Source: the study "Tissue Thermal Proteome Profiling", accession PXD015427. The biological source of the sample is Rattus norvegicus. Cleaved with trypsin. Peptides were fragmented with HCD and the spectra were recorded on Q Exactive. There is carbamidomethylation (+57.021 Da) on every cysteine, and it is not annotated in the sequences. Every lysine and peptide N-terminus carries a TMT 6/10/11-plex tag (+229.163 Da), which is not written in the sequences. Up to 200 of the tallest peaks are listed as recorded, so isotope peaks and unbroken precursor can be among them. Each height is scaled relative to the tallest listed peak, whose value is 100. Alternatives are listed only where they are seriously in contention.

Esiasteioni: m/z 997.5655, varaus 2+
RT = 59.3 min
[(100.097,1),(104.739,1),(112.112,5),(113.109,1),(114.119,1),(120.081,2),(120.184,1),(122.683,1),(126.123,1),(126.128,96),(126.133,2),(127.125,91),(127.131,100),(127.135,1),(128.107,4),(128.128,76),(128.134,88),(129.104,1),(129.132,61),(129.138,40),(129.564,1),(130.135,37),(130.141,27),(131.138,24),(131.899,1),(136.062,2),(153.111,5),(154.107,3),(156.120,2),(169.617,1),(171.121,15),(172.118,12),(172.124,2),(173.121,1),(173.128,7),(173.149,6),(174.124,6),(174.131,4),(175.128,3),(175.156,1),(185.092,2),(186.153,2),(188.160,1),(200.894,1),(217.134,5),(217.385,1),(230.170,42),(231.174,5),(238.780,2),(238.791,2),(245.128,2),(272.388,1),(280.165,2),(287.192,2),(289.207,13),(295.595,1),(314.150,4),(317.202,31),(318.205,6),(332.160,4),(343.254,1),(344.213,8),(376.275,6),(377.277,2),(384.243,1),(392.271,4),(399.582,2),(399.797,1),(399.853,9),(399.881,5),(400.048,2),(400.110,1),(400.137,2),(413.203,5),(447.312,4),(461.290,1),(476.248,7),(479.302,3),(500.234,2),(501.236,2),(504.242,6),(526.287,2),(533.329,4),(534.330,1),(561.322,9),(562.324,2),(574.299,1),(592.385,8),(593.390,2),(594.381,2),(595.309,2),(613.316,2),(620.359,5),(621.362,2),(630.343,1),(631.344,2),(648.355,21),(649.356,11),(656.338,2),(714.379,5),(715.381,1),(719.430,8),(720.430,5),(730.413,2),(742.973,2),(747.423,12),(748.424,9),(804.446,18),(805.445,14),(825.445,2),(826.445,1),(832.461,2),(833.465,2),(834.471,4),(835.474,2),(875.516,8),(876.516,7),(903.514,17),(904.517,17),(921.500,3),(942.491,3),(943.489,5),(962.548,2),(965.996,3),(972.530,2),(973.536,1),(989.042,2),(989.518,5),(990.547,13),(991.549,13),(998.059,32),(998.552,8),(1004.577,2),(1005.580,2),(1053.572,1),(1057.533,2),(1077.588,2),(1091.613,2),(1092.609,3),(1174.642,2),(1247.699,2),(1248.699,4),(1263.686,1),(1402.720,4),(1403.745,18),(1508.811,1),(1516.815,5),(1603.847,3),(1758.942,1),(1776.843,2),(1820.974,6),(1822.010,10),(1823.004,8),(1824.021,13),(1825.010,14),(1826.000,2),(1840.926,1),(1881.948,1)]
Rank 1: unassigned